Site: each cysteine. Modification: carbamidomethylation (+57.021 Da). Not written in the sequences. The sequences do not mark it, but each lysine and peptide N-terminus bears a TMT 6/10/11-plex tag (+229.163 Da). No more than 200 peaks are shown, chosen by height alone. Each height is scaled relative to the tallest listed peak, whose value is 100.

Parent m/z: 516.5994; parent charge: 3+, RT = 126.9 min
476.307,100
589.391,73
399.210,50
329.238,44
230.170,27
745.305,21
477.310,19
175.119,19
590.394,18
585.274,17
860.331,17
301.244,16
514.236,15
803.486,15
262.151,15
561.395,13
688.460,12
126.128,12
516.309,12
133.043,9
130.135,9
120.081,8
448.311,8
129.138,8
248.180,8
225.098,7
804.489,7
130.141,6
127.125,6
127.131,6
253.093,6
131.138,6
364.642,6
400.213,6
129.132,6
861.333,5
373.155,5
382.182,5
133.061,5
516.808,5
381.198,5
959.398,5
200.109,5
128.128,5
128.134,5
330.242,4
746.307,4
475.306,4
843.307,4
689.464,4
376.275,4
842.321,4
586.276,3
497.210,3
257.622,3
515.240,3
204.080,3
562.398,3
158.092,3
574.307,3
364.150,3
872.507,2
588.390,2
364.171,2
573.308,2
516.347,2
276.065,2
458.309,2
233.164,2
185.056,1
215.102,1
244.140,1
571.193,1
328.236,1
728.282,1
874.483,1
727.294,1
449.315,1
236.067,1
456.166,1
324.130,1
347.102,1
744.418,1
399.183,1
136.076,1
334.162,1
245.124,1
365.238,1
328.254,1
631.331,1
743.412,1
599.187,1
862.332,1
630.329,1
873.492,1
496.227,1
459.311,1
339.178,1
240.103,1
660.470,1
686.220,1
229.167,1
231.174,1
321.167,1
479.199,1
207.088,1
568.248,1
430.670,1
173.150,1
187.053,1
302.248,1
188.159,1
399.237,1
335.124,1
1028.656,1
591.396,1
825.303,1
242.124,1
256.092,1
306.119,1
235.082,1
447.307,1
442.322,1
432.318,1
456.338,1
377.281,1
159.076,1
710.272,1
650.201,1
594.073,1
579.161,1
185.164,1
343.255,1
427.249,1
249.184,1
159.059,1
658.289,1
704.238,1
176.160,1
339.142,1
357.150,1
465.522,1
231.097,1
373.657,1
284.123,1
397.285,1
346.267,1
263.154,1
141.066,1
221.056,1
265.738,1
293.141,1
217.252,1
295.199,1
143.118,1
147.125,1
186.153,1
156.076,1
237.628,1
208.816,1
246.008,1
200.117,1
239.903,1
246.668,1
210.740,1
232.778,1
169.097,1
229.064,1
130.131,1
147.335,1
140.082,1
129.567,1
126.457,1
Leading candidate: VFLVDCADHSR, 99%
Modifications: only the fixed ones
Precursor mass error: -0.1 ppm
Cleavages seen: 10 of 10
Protein match: Small COPII coat GTPase SAR1A (SAR1A, Q9NR31)
Protein positions: 97-107
Precursor neutral mass: 1546.776 Da
Specificity: one end was not made by the enzyme
Order taken from the database: none
What each peak is: y1 175.12; y2 262.15; y3 399.21; y3²⁺ 200.11; y4 514.24; y4²⁺ 257.62; y5 585.27; y5²⁺ 293.14; y6 745.31; y6²⁺ 373.16; y7 860.33; y7²⁺ 430.67; y8 959.40; b1 329.24; b2 476.31; b3 589.39; b4 688.46; b5 803.49; y1-NH3 158.09; y2-H2O 244.14; y2-NH3 245.12; y3-H2O 381.20; y3-NH3 382.18; y4-H2O 496.23; y4-NH3 497.21; y5-NH3 568.25; y6-H2O 727.29; y6-NH3 728.28; y6-H2O²⁺ 364.15; y6-NH3²⁺ 364.64; y7-H2O 842.32; y7-NH3 843.31; a1 301.24; a2 448.31; a3 561.40; int. HS-H2O 207.09; int. VD 215.10; int. HS 225.10; int. DH 253.09; int. DC 276.07; int. ADH 324.13; int. DCA 347.10; imm(F) 120.08; imm(C(cam)) 133.04; whole tag 230.17; tag reporter 126.13; tag reporter 127.13; tag reporter 127.13; tag reporter 128.13; tag reporter 128.13; tag reporter 129.13; tag reporter 129.14; tag reporter 130.13; tag reporter 130.14; tag reporter 130.14; tag reporter 131.14; whole tag 13C 231.17; y2 13C 263.15; a1 13C 302.25; b1 13C 330.24; y6²⁺ 13C 373.66; y3 13C 400.21; a2 13C 449.32; b2 13C 477.31; y4 13C 515.24; a3 13C 562.40; y5 13C 586.28; b3 13C 590.39; b3 13C2 591.40; b4 13C 689.46; y6 13C 746.31; b5 13C 804.49; y7 13C 861.33; y7 13C2 862.33

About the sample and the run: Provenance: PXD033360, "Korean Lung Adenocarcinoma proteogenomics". Origin (species): Homo sapiens. Recorded for this sample: material: lung tissue; clinical group: never-smoker lung adenocarcinoma without EGFR or ALK alteration; extract: tryptic peptides, high-pH reversed-phase fraction, global proteome; fraction: 7. Digest: trypsin. MS2 spectra: HCD, acquired on Q Exactive.